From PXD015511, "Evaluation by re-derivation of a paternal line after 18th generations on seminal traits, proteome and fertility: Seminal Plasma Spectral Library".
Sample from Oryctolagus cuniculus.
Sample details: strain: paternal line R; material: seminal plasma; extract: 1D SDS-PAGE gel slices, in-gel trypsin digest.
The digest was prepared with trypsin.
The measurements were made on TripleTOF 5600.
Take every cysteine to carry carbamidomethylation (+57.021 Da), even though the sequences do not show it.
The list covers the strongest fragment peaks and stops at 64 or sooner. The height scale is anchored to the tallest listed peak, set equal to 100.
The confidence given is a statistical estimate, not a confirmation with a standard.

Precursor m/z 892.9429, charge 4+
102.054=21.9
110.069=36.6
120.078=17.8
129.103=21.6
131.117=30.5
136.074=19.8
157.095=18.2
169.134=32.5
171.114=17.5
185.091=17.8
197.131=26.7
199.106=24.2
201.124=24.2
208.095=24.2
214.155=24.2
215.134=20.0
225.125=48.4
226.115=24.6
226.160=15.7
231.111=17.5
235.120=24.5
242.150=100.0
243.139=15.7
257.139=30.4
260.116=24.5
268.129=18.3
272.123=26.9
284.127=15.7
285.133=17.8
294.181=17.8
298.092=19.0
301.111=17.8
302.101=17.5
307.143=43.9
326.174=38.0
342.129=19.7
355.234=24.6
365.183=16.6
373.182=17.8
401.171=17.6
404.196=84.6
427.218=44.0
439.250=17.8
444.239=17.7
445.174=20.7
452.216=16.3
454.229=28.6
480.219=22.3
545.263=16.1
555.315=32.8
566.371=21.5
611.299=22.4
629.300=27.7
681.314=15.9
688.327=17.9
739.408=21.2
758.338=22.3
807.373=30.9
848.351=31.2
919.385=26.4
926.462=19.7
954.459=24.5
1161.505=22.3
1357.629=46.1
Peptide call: LQIVDGEPSPTIDKFTAVQGDPVEIACHFPCK
Match probability: 0.90
PTMs: only the fixed ones
Formula: C158H246N40O50S2
Mass error: +1.3 ppm
Bond coverage: 9 of 31
Protein match: Polymeric immunoglobulin receptor (PIGR, G1T763)
Stretches of unproven order: L1-Q2, V4-D21, P22-V23, E24-I25, H28-F29, C31-K32
Marked peaks: y2+ = 307.143 | y3+ = 404.196 | y5+ = 688.327 | y6+ = 848.351 | y7+ = 919.385 | y9+ = 1161.505 | y11+ = 1357.629 | b2+ = 242.150 | b3+ = 355.234 | y1-H2O+ = 129.103 | b2-NH3+ = 225.125 | a2+ = 214.155 | int. VDG = 272.123 | int. QGD = 301.111 | int. PTID = 427.218 | int. PTIDK = 555.315 | int. PSPTID = 611.299 | imm. E = 102.054 | imm. H = 110.069 | imm. F = 120.078